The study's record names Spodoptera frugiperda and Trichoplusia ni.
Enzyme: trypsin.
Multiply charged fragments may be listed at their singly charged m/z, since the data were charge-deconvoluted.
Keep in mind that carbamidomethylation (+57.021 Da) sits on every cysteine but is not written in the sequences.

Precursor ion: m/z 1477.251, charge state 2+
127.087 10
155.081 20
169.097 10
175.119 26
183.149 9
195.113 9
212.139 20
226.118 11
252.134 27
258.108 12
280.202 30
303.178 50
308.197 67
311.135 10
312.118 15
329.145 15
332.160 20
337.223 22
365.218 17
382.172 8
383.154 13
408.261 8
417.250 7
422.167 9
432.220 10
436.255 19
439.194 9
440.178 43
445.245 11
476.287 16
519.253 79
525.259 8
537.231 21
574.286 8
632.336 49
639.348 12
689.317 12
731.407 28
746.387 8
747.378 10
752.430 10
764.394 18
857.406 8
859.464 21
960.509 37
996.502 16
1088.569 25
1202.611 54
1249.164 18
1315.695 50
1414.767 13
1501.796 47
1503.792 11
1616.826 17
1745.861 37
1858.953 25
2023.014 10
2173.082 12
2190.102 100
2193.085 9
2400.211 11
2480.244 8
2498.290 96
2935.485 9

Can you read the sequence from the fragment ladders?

The neutral mass of the precursor (m/z 1477.251, 2+) is 2952.487 Da.

The y ladder begins at 19.018 (water plus a proton) and is read from the C-terminus:
y1 175.119: +156.101 = R
y2 303.178: +128.059 = Q
y3 432.220: +129.042 = E
y4 519.253: +87.033 = S
y5 632.336: +113.083 = L/I
y6 731.407: +99.071 = V
y7 859.464: +128.057 = Q
y8 960.509: +101.045 = T
y9 1088.569: +128.060 = Q
y10 1202.611: +114.042 = N
y11 1315.695: +113.084 = L/I
y12 1414.767: +99.072 = V
y13 1501.796: +87.029 = S
y14 1616.826: +115.030 = D
y15 1745.861: +129.035 = E
y16 1858.953: +113.092 = L/I
y ion 2190.102: +331.149 = a gap of unknown composition
Spacing between the final y ion and MH+: 763.39 = a gap of unknown composition

b series, N-terminal residue first, counted from a proton (1.007):
b2 258.108: +257.101 = a mass that would fit A + W, or C(+57.02) + P, or E + Q
b3 329.145: +71.037 = A
b ion 764.394: +435.249 = a gap of unknown composition

Sequence with mass gaps: [257.101]A[435.249][331.149]LEDSVLNQTQVLSEQR. L stands for leucine or isoleucine, which have the same mass.

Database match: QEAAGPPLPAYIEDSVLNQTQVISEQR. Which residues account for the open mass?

The gap of 257.101 is QE, calculated 257.101.
The gap of 435.249 is AGPPL, calculated 435.248.
The gap of 331.149 is PAY, calculated 331.153.
Whole peptide: calculated 2952.483 Da, measured 2952.487.

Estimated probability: 0.99
Assignments:
127.087: int(GP-CO)
155.081: int(GP)
169.097: int(PA)
175.119: y1
195.113: int(PP)
226.118: int(AGP)
252.134: int(GPP)
258.108: b2
303.178: y2
308.197: int(PPL)
311.135: b3-H2O
312.118: b3-NH3
329.145: b3
332.160: int(PAY)
365.218: int(GPPL)
382.172: b4-H2O
383.154: b4-NH3
432.220: y3
439.194: b5-H2O
440.178: b5-NH3
445.245: int(LPAY)
476.287: int(PPLPA)
519.253: y4
537.231: b6-NH3
574.286: int(PAYIE)
632.336: y5
639.348: int(PPLPAY)
689.317: int(PAYIED)
731.407: y6
746.387: b8-H2O
764.394: b8
859.464: y7
960.509: y8
1088.569: y9
1202.611: y10
1315.695: y11
1414.767: y12
1501.796: y13
1616.826: y14
1745.861: y15
1858.953: y16
2173.082: y19-NH3
2190.102: y19